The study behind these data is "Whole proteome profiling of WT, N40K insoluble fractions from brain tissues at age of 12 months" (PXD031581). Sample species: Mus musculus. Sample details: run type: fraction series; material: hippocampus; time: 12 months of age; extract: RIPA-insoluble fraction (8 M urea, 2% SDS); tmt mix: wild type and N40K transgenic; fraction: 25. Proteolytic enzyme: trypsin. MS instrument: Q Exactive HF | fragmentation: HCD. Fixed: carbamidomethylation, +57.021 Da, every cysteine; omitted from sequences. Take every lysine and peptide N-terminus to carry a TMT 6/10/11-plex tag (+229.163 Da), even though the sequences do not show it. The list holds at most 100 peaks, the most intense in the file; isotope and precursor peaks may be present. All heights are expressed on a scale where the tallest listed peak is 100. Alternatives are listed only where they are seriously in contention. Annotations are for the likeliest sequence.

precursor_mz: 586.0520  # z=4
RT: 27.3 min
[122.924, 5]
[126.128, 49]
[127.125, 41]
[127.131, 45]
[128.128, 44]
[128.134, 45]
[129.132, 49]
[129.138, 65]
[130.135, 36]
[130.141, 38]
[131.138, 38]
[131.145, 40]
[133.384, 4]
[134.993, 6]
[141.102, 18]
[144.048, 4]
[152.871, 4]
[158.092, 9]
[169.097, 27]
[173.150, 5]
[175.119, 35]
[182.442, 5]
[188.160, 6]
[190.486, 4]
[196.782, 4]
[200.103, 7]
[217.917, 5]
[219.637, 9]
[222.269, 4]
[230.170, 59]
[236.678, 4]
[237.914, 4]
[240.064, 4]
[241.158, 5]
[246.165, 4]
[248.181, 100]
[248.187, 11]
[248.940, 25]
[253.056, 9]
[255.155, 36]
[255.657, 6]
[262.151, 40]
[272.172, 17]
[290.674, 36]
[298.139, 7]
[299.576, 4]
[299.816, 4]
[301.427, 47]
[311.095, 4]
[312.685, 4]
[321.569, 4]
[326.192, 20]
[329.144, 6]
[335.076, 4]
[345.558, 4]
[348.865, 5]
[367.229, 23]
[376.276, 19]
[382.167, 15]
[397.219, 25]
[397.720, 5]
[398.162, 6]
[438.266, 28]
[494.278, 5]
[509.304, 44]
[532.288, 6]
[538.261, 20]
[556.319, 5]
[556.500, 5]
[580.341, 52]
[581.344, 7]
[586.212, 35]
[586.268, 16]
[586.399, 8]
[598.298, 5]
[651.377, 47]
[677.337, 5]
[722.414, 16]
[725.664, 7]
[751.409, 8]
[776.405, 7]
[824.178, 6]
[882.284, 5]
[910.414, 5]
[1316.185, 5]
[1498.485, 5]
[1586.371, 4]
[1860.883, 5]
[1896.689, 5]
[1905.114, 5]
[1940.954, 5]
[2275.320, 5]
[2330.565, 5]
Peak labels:
175.119	y(1) +R
262.151	y(2) +S
538.261	y(4) +FE
397.219	y(6)^2+ +VR
367.229	b(1) +H
438.266	b(2) +A
219.637	b(2)^2+
509.304	b(3) +A
255.155	b(3)^2+
580.341	b(4) +A
290.674	b(4)^2+
651.377	b(5) +A
326.192	b(5)^2+
722.414	b(6) +A
158.092	y(1)-NH3
677.337	y(5)-NH3
776.405	y(6)-NH3
141.102	int(PA-CO)
169.097	int(PA)
200.103	int(AQ)
298.139	int(PAE)
329.144	int(AEQ)
532.288	int(VRFE)
230.170	intact tag
126.128	reporter
127.125	reporter
127.131	reporter
128.128	reporter
128.134	reporter
129.132	reporter
129.138	reporter
130.135	reporter
130.141	reporter
131.138	reporter
131.145	reporter
255.657	b(3)^2+ isotope
397.720	y(6)^2+ isotope
581.344	b(4) isotope
Likeliest peptide: HAAAAAQPAEQASDVRFESR (0.99)
Formula: C96[13C]4H158N31[15N]O33; Calculated mass: 2340.1774 Da; Share of listed intensity explained: 68%; Bonds covered: 10 of 19; Protein's organism: Mus musculus; Neutral mass: 2340.179 Da; Residues the ladder does not order: Q7-D14, V15-R16, F17-E18